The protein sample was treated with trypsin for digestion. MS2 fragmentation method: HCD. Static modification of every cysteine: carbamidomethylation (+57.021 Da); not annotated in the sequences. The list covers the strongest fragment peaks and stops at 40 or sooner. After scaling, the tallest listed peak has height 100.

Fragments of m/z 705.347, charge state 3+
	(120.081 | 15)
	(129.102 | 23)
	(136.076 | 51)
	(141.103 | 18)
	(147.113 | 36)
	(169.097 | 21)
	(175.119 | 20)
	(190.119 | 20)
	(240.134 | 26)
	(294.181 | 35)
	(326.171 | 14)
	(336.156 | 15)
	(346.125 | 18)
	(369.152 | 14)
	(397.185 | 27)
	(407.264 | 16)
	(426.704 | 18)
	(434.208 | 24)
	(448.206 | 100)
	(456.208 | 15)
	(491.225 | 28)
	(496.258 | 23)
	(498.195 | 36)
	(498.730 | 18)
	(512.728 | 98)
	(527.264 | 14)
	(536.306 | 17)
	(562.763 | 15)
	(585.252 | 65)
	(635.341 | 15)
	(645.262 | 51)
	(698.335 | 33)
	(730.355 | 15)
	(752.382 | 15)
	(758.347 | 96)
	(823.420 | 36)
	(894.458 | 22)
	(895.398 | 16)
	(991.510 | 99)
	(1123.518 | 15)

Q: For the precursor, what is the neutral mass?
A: By the relation M = (m/z − 1.00728) × 3, M is 2113.019 Da.

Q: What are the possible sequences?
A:
1) (+43.01)-STHEFLHEVPAASEEIFK, 99%

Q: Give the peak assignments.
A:
  448.206 b7++
  991.510 y9
  512.728 b8++
  758.347 b6
  585.252 internal-PAASEE
  645.262 b5
  823.420 y7
  147.113 y1
  498.195 b4
  294.181 y2
  240.134 internal-PAA
  129.102 y1-H2O
  496.258 y9++
  894.458 y8
  169.097 internal-PA
  141.103 internal-PA-CO
  346.125 internal-SEE
  536.306 y4
  895.398 b7
  407.264 y3
  456.208 internal-PAASE
  752.382 y6
  1123.518 b9
  730.355 a6
  120.081 Imm-F
  326.171 internal-EVP
  527.264 internal-HEFL
  369.152 b3

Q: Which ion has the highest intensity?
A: m/z 448.206 corresponds to b7++, i.e. the first 7 residues (STHEFLH), charge 2+.

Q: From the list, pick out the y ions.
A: y1, y2, y3, y4, y6, y7, y8 and y9.

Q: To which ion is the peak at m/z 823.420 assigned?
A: Peak m/z 823.420 -> y7: the last 7 residues (ASEEIFK), charge 1+.